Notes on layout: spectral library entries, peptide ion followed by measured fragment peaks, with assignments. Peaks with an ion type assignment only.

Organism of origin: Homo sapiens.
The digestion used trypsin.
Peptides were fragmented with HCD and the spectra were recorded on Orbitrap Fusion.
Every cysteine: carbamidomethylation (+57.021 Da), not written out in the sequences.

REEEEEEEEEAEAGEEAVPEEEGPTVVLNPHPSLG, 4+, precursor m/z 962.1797
1037.916  100 (b18++)
886.447  95 (y17++)
988.381  48 (b17++)
795.308  46 (b13++)
759.789  38 (b12++)
933.515  36 (y9)
721.363  35 (y7)
952.862  32 (b16++)
935.979  31 (y18++)
607.321  30 (y6)
834.447  27 (y8)
1129.053  25 (y22++)
888.340  22 (b15++)
971.501  18 (y19++)
695.267  18 (b11++)
659.748  17 (b10++)
823.817  16 (b14++)
615.847  14 (y12++)
1028.907  12 (b18-H2O++)
1036.021  11 (y20++)
877.938  10 (y17-NH3++)
1100.546  9 (y21++)
644.358  9 (y13++)
1164.570  8 (y23++)
373.209  7 (y4)
1120.547  7 (y22-NH3++)
1032.587  6 (y10)
786.306  6 (b13-H2O++)
510.268  6 (y5)
542.210  5 (int. PEEEG)
1229.091  5 (y24++)
877.444  5 (y17-H2O++)
1189.449  4 (b9)
1308.516  4 (b23++)
How sure: 99%

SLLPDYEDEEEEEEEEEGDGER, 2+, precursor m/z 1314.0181
1157.417  100 (y19++)
361.183  65 (y3)
201.123  62 (b2)
173.129  53 (a2)
620.221  45 (int. PDYED)
533.232  44 (y5)
505.193  41 (int. PDYE)
791.317  37 (y7)
1178.446  37 (y10)
662.275  35 (y6)
1049.404  33 (y9)
1307.484  32 (y11)
920.359  30 (y8)
376.151  28 (int. PDY)
1148.411  28 (y19-H2O++)
213.087  27 (int. PD)
1213.958  24 (y20++)
1436.532  22 (y12)
749.264  19 (int. PDYEDE)
314.208  17 (b3)
175.119  15 (y1)
259.092  15 (int. EE)
1565.574  14 (y13)
408.141  11 (int. DYE)
537.182  11 (int. YEDE)
293.113  10 (int. YE)
241.082  9 (int. EE-H2O)
476.211  8 (y4)
136.075  6 (immonium Y)
1694.617  6 (y14)
102.055  6 (immonium E)
316.114  6 (int. EEG)
1031.393  6 (y9-H2O)
1160.442  6 (y10-H2O)
326.171  5 (int. LPD)
245.077  5 (int. ED)
388.136  5 (int. EEE)
1418.522  5 (y12-H2O)
356.109  5 (int. EDE-H2O)
374.118  5 (int. EDE)
How sure: 99%